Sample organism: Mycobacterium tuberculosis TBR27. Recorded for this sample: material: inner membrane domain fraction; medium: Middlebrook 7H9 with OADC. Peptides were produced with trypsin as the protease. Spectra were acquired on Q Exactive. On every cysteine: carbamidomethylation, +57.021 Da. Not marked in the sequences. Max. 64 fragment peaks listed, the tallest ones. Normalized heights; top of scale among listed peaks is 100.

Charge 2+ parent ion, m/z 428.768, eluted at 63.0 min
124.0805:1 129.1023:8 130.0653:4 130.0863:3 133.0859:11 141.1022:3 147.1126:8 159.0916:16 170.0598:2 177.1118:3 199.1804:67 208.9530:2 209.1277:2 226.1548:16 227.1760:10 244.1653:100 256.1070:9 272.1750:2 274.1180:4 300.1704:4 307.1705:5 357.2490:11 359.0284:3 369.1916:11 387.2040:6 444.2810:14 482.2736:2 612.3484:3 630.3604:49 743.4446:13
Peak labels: 147.1126 (y1), 244.1653 (y2), 357.2490 (y3), 444.2810 (y4), 630.3604 (y5), 743.4446 (y6), 227.1760 (b2), 129.1023 (y1-H2O), 130.0863 (y1-NH3), 226.1548 (y2-H2O), 612.3484 (y5-H2O), 307.1705 (y5-NH3^2), 482.2736 (b4-H2O), 199.1804 (a2), 256.1070 (int WS-H2O), 272.1750 (int LW-CO), 274.1180 (int WS), 300.1704 (int LW), 369.1916 (int LWS-H2O), 387.2040 (int LWS), 159.0916 (Imm-W)
Suggested sequence: LLWSLPK (0.99)
PTMs: none | Intensity explained: 92% | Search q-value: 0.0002 | Protein match: Putative mutator protein MutT4 (mutT4, P9WIX7) | Position in protein: 96-102 | Taxon: Mycobacterium tuberculosis